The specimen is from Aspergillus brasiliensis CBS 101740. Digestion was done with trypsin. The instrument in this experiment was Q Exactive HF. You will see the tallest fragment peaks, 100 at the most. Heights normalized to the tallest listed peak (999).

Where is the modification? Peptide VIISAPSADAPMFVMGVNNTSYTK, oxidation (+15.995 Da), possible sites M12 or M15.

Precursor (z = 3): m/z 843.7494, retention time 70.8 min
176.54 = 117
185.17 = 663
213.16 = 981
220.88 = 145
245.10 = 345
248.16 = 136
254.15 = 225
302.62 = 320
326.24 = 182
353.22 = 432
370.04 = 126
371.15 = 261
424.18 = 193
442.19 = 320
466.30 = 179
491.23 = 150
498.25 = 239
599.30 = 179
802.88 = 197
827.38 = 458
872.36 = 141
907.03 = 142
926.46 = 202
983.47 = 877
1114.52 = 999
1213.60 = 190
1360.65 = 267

ion(s): y10 at 1114.52, y11 at 1213.60 and y12 at 1360.65 | fits: M12 | does not fit: M15. The modification is on M12: VIISAPSADAPM(ox)FVMGVNNTSYTK.

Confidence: very strong
Fragment assignments:
248.16  y2
498.25  y4
599.30  y5
827.38  y7
926.46  y8
983.47  y9
1114.52  y10
1213.60  y11
1360.65  y12
802.88  y14(2+)
213.16  b2
326.24  b3
466.30  b5-H2O
185.17  a2
245.10  int. PM(ox)
371.15  int. PSAD
442.19  int. PSADA
491.23  int. PM(ox)FV